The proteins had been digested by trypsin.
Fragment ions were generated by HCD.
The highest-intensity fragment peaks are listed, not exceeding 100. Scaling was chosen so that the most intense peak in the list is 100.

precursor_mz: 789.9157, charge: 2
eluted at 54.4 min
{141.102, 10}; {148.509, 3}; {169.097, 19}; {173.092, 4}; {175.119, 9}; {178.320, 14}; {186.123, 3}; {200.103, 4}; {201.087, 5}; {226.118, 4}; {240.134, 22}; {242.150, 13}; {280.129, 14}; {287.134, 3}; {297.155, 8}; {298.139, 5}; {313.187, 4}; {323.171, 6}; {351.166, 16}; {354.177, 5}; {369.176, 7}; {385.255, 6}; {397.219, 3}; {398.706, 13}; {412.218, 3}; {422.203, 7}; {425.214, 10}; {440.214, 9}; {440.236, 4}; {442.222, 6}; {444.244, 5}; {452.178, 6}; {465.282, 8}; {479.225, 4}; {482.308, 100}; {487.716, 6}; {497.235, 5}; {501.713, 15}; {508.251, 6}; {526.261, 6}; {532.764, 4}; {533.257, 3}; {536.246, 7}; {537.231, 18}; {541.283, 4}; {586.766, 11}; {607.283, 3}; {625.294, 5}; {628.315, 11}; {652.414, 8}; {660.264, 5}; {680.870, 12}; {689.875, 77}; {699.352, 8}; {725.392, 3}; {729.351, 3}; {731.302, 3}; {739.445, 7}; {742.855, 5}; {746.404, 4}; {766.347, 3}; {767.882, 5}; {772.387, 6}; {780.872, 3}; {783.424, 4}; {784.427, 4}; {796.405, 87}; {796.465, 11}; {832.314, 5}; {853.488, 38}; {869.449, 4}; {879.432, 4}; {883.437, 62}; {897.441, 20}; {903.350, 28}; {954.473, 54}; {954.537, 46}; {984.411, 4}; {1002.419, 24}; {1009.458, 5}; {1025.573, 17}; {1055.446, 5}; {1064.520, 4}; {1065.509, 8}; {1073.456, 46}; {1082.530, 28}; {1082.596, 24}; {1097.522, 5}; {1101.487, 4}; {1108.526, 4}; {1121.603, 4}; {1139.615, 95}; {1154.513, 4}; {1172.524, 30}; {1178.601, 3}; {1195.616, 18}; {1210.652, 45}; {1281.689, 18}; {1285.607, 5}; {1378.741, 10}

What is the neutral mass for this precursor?
Result 1577.817 Da; calc: (m/z − 1.00728) × 2.

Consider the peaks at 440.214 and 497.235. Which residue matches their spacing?
The gap comes to 57.021. The residue that fits is glycine (G), residue mass 57.021.

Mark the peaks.
141.102 is int. AP-CO; 169.097 is int. AP; 173.092 is a2; 175.119 is y1; 200.103 is int. AAG; 201.087 is b2; 240.134 is int. APA; 280.129 is b3-H2O; 287.134 is int. GGAT; 297.155 is int. PAAG; 298.139 is b3; 351.166 is b4-H2O; 354.177 is int. PAAGG; 369.176 is b4; 385.255 is y3; 412.218 is a5; 422.203 is b5-H2O; 425.214 is int. PAAGGA; 440.214 is b5; 465.282 is y4-NH3; 479.225 is b6-H2O; 482.308 is y4; 497.235 is b6; 536.246 is b7-H2O; 607.283 is b8-H2O; 625.294 is b8; 652.414 is y6; 680.870 is y16-H2O++; 689.875 is y16++; 725.392 is y17++; 739.445 is y7; 796.465 is y8; 853.488 is y9; 954.537 is y10; 1025.573 is y11; 1082.596 is y12; 1097.522 is b14; 1121.603 is y13-H2O; 1139.615 is y13; 1210.652 is y14; 1281.689 is y15; 1378.741 is y16

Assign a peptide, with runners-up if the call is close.
EAPAAGGATGGSGIPPIR
Assignment confidence: 0.99
Close rivals: none in contention

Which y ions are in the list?
y1, y3, y4, y6, y7, y8, y9, y10, y11, y12, y13, y14, y15, y16 and y17.

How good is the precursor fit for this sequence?
The calculated m/z equals 789.9154; accordingly, the error equals +0.4 ppm.

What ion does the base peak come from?
The peak at m/z 482.308 comes from y4, that is, the last 4 residues (PPIR), charge 1+.